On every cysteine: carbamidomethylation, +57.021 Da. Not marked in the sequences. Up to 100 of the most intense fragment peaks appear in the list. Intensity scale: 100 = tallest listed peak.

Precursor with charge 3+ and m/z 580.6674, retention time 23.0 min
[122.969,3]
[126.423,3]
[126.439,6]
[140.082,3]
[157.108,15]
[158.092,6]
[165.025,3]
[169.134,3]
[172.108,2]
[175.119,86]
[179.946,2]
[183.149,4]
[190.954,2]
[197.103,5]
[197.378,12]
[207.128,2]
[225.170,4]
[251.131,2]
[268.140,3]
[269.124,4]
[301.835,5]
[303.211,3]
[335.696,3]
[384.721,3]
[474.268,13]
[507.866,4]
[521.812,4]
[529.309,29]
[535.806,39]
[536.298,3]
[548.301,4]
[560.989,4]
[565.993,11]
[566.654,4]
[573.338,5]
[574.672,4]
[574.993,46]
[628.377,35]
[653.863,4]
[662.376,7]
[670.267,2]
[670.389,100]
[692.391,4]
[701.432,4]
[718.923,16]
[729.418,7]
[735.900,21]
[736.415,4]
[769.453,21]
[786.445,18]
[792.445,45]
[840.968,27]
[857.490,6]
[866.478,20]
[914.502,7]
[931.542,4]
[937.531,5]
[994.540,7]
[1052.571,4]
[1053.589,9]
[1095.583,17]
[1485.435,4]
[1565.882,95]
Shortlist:
#1 RLSTAVTGAGRPVGLER [0.99]
Error: +0.1 ppm; Intensity explained: 80%; Cleavages seen: 15 of 16; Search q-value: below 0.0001; Observed mass: 1738.980 Da; Order not fixed by the main ion series: T4-A5
Assigned peaks: [(670.389, "y6+"), (1565.882, "b16+"), (175.119, "y1+"), (574.993, "precursor-NH3+++"), (792.445, "y16++"), (535.806, "b11++"), (628.377, "b6+"), (529.309, "b5+"), (735.900, "y15++"), (866.478, "y8-NH3+"), (786.445, "b8+"), (1095.583, "y11-NH3+"), (718.923, "b15++"), (157.108, "y1-H2O+"), (474.268, "y4+"), (1053.589, "b11-NH3+"), (994.540, "y10-NH3+"), (662.376, "b14++"), (729.418, "b7+"), (914.502, "b10+"), (857.490, "b9+"), (158.092, "y1-NH3+"), (937.531, "y9-NH3+"), (573.338, "y5+"), (692.391, "y14++"), (574.672, "precursor-H2O+++"), (653.863, "b14-NH3++"), (701.432, "a7+"), (548.301, "y11-NH3++"), (335.696, "y6++"), (384.721, "b8-H2O++")]

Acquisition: organism=Sordaria macrospora. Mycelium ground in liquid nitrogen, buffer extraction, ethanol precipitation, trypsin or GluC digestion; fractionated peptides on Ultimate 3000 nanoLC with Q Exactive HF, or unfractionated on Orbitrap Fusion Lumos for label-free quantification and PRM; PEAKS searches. Recorded for this sample: strain: R19027 (wild type); genotype: wild type; genome: PRJNA391581; material: mycelium; time: 7 days; medium: BMM liquid medium; method: trypsin digestion, pH 8. Enzyme used for proteolysis: trypsin.